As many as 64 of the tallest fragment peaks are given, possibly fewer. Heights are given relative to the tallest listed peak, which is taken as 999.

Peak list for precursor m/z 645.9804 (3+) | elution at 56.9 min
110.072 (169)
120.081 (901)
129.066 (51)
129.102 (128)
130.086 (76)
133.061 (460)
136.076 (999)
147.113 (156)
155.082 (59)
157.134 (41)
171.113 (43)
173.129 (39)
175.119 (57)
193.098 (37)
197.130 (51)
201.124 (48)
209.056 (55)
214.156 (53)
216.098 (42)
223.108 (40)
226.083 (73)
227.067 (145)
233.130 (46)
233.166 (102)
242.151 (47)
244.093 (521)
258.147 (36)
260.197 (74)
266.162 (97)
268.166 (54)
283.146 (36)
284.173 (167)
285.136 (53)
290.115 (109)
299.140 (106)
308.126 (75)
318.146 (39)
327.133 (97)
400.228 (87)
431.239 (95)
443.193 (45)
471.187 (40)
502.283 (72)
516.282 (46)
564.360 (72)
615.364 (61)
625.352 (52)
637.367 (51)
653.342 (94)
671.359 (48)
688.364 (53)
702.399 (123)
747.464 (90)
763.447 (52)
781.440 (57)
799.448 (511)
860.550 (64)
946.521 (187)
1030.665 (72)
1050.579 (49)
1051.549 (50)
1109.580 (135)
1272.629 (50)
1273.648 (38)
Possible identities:
- DQIGSYYYFPSLAFHK | 99%
Molecular formula: C94H126N20O25
Matched intensity: 74%
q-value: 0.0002
Measured neutral mass: 1934.919 Da
Fragment ions: immonium H (110.07), immonium F (120.08), y1-H2O (129.10), y1-NH3 (130.09), immonium Y (136.08), y1 (147.11), IG internal (171.11), SL-CO internal (173.13), SL internal (201.12), QI-CO internal (214.16), a2 (216.10), b2-H2O (226.08), b2-NH3 (227.07), QI internal (242.15), b2 (244.09), IGS internal (258.15), y2-H2O (266.16), y2 (284.17), FH internal (285.14), GSY-H2O internal (290.12), YY-CO internal (299.14), GSY internal (308.13), YY internal (327.13), y7^2 (400.23), y3 (431.24), GSYY internal (471.19), y4 (502.28), PSLAF internal (516.28), y5 (615.36), PSLAFH internal (653.34), y6 (702.40), y7-H2O (781.44), y7 (799.45), y8 (946.52), y9 (1109.58)

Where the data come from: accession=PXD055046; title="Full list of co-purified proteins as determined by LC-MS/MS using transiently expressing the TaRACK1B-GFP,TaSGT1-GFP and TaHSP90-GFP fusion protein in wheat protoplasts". Organism: Triticum aestivum. GFP-tagged wheat proteins TaRACK1B, TaSGT1 and TaHSP90 were transiently expressed in wheat protoplasts and immunoprecipitated to identify their co-purifying interacting proteins by LC-MS/MS. Each run holds the pull-down of one bait protein. Sample conditions: material: protoplasts; genotype: transient expression of TaSGT1-GFP; treatment: bait TaSGT1-GFP; time: 16 h after transfection; extract: immunoprecipitation eluate. Peptides were produced with trypsin as the protease. Precursors were fragmented using HCD.